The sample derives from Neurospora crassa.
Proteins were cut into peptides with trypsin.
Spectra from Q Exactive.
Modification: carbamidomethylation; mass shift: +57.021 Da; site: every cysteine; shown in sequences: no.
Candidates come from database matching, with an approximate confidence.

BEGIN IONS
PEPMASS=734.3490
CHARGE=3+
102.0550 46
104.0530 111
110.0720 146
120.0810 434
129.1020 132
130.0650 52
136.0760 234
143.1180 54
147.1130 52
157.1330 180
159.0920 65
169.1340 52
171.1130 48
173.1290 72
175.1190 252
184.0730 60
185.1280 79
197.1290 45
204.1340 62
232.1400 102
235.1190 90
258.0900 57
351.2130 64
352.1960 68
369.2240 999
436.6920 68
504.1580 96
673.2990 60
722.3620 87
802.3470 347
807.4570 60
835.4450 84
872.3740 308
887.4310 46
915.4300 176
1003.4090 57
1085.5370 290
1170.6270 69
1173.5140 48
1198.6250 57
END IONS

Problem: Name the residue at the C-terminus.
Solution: Arginine [R].

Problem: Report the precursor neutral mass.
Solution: Evaluating 3 × (m/z − 1.00728) gives 2200.025 Da.

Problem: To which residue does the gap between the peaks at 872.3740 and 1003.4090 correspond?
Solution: Taking the difference yields 131.0350, in agreement with methionine (M), residue mass 131.0405.

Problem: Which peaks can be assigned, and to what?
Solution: 175.1190 y_1 +R, 369.2240 y_3 +PP, 872.3740 y_7, 436.6920 y_7 2+, 1003.4090 y_8 +M, 1173.5140 y_10 +GI, 673.2990 b_6, 802.3470 b_7 +E, 915.4300 b_8 +I, 1085.5370 b_10 +LG, 1198.6250 b_11 +I, 351.2130 y_3-H2O, 352.1960 y_3-NH3, 887.4310 a_8, 1170.6270 a_11, 143.1180 LG-CO internal, 171.1130 LG internal, 258.0900 PC internal, 504.1580 PCMD internal, 102.0550 immonium E, 104.0530 immonium M, 159.0920 immonium W

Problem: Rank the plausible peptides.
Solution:
1) RGEGSWEILGIMPCMDPPR (confident, 99%)

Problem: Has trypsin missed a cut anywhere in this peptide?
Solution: 1; cleavage was missed after R1.

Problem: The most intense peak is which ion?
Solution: What appears at m/z 369.2240 is y_3, namely the last 3 residues (PPR), charge 1+.

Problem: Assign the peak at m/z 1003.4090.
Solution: m/z 1003.4090 is labelled y_8, which refers to the last 8 residues (MPCMDPPR), charge 1+.

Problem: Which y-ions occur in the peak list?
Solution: y1, y3, y7, y8 and y10.